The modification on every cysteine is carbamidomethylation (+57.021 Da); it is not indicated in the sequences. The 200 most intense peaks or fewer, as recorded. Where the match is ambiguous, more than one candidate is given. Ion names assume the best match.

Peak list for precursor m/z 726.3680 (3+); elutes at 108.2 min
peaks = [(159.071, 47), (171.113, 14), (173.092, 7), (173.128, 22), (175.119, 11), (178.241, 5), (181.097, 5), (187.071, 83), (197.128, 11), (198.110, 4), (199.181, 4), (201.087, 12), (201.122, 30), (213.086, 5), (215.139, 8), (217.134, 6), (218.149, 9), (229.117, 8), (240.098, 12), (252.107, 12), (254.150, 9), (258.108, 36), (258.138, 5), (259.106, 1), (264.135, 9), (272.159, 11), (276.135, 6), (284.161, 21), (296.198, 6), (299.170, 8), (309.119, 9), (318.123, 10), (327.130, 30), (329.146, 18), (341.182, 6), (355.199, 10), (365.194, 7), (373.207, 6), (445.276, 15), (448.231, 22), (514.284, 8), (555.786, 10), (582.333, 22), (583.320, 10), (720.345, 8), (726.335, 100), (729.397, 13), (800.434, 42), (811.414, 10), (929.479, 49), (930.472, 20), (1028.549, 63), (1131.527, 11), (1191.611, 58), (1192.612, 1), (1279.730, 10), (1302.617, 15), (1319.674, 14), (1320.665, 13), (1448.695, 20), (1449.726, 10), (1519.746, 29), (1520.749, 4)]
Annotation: {"218.15": "y2+ +AK", "445.28": "y4+ +NL", "582.33": "y5+ +H", "729.40": "y6+ +F", "800.43": "y7+ +A", "929.48": "y8+ +E", "1028.55": "y9+ +V", "1191.61": "y10+ +Y", "1319.67": "y11+ +Q", "1519.75": "y13+ +AE", "187.07": "b2+ +DA", "258.11": "b3+ +A", "1448.70": "b14+", "201.12": "y2-NH3+", "240.10": "b3-H2O+", "327.13": "b4-H2O+", "1131.53": "b11-H2O+", "171.11": "internal VA", "173.09": "internal AE-CO", "197.13": "internal LT-H2O", "201.09": "internal AE", "215.14": "internal LT", "229.12": "internal VE", "252.11": "internal HN", "254.15": "internal ASL-H2O", "272.16": "internal ASL", "299.17": "internal NLA", "329.15": "internal AEQ", "365.19": "internal HNL", "373.21": "internal ASLT", "1192.61": "y10+ isotope", "1520.75": "y13+ isotope"}
Shortlist:
1. DAASLTVAEQYVEAFHNLAK (confident)
Modifications: none
Precursor mass error: +1.0 ppm
Bond coverage: 12 of 19
Neutral mass: 2176.082 Da
Order not fixed by the main ion series: D1-A2, S4-V7, A8-E9, N17-L18, A19-K20

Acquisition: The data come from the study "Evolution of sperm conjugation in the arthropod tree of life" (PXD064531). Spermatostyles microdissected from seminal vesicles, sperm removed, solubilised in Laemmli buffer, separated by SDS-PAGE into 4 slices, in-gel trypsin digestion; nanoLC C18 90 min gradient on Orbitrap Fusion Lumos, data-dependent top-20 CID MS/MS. Sample conditions: organism: Cuerna striata; material: spermatostyles (pooled from several males); extract: SDS-PAGE gel slice, in-gel tryptic digest; fraction: gel slice 3. Cleaved with trypsin. Spectra were acquired on Orbitrap Fusion Lumos.